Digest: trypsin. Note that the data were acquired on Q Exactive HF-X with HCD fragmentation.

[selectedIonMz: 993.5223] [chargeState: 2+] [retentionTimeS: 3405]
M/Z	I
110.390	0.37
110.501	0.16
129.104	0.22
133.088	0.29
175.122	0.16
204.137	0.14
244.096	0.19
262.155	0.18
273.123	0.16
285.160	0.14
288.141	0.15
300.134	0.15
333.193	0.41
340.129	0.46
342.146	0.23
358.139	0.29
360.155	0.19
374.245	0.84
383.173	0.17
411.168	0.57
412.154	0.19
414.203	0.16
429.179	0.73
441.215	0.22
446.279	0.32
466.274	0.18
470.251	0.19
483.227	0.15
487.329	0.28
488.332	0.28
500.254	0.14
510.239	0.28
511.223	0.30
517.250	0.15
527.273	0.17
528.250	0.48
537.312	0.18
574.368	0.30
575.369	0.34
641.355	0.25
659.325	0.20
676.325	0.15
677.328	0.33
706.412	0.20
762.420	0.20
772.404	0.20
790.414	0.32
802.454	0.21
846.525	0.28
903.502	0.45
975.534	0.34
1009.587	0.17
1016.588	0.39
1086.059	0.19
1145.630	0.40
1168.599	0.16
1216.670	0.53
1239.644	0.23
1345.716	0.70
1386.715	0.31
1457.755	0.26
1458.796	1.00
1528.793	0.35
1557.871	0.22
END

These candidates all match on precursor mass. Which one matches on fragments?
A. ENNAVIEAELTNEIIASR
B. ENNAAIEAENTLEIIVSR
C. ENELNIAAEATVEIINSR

A, namely ENNAVIEAELTNEIIASR.

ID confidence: almost certain
Peak identities:
- 175.122: y1
- 262.155: y2
- 333.193: y3
- 446.279: y4
- 802.454: y7
- 903.502: y8
- 1016.588: y9
- 1145.630: y10
- 1216.670: y11
- 1345.716: y12
- 1458.796: y13
- 1557.871: y14
- 244.096: b2
- 358.139: b3
- 429.179: b4
- 528.250: b5
- 340.129: b3-H2O
- 411.168: b4-H2O
- 412.154: b4-NH3
- 510.239: b5-H2O
- 511.223: b5-NH3
- 500.254: a5
- 285.160: internal-NAV
- 300.134: internal-NNA
Likely co-fragmented peptide: TGNSVAAFDDYPVLAYGVK, charge 2, m/z 994.01; its peaks: b3 273.123, b4 360.155, y4 466.274, y5 537.312, y8 846.525, y9 1009.587, y11 1239.644, y12 1386.715, y13 1457.755, y14 1528.793